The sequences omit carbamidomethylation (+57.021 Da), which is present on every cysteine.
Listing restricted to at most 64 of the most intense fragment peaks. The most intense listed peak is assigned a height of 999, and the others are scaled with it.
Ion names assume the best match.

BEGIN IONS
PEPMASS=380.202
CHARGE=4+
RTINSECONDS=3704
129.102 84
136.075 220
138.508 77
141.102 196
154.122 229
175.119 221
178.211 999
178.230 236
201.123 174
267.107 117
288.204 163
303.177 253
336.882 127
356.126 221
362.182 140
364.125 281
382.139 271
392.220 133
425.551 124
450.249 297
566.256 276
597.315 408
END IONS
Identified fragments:
175.119	y1
303.177	y2
450.249	y3
597.315	y4
267.107	b2
382.139	b3
566.256	b5
364.125	b3-H2O
Top hit: EHDIAIK(+114.04)FFQR [firm, 99%]
Modifications: a diglycine remnant of ubiquitin on K7
Elemental formula: C69H104N20O19
Monoisotopic mass: 1516.7787 Da
Bond coverage: 7 of 10
Source protein: Cell division cycle protein 27 homolog (CDC27, P30260)
Location: 582-592

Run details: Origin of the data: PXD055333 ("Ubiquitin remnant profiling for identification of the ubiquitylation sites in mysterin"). The sample comes from Homo sapiens. Sample conditions: strain: HEK293T; material: cells; genotype: mysterin wild type overexpression; extract: K-ε-GG ubiquitin remnant peptide enrichment. Digestion: trypsin. Spectra were acquired by HCD fragmentation; the instrument was Orbitrap Fusion Lumos.